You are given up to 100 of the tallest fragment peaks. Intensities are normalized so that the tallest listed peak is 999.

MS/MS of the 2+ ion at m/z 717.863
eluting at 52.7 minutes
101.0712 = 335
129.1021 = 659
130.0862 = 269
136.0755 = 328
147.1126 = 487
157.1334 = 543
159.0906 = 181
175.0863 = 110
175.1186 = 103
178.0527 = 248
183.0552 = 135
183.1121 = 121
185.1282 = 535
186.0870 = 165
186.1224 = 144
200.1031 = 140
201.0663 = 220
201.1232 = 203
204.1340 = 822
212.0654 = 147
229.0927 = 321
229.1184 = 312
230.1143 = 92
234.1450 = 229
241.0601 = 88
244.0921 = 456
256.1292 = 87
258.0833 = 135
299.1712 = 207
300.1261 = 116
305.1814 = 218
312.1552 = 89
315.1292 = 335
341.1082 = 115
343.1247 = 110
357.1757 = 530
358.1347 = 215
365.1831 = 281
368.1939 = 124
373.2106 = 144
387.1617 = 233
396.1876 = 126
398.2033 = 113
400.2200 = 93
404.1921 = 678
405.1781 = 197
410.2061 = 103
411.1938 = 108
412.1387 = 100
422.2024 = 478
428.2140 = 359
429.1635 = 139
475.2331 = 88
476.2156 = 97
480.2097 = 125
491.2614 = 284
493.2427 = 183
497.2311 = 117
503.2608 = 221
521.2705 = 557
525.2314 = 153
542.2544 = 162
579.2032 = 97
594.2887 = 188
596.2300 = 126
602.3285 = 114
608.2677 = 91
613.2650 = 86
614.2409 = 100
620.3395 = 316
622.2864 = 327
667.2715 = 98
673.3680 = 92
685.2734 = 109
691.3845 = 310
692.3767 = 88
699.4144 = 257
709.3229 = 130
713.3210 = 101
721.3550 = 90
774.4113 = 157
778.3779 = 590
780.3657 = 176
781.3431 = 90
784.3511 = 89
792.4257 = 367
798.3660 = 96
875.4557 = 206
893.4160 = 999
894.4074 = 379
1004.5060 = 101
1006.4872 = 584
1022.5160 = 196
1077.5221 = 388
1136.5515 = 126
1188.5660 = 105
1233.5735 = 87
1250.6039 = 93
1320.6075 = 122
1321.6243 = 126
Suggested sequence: IANNETTAVVW(diox)GK
Match probability: 90%
Mods: dioxidation on W11
Formula: C62H99N17O22
Theoretical neutral mass: 1433.7151 Da
Organism: Segatella baroniae
Measured neutral mass: 1433.711 Da
Order not fixed by the main ion series: none
Peak assignments: y1 +K at 147.1126, y2 +G at 204.1340, y3 +W(diox) at 422.2024, y4 +V at 521.2705, y5 +V at 620.3395, y6 +A at 691.3845, y7 +T at 792.4257, y9 +ET at 1022.5160, y10 +N at 1136.5515, y11 +N at 1250.6039, y12 +A at 1321.6243, b2 +IA at 185.1282, b3 +N at 299.1712, b5 +NE at 542.2544, y1-H2O at 129.1021, y1-NH3 at 130.0862, y2-H2O at 186.1224, y3-H2O at 404.1921, y3-NH3 at 405.1781, y4-H2O at 503.2608, y7-H2O at 774.4113, y8-H2O at 875.4557, y9-H2O at 1004.5060, y11-NH3 at 1233.5735, b4-NH3 at 396.1876, b5-NH3 at 525.2314, b8-NH3 at 798.3660, a2 at 157.1334, int(NNE) at 358.1347, int(TTAV) at 373.2106, imm W at 159.0906

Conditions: Organism: Segatella baroniae B14. Protein extraction, SDS-PAGE, in-gel tryptic digest, STAGE tips; nano-LC (C18, 110 min gradient) on Q Exactive HF-X, label-free quantification with MaxQuant. Recorded for this sample: strain: B14; material: cells; medium: M2-B. The digesting enzyme was trypsin. Fragmentation used: HCD.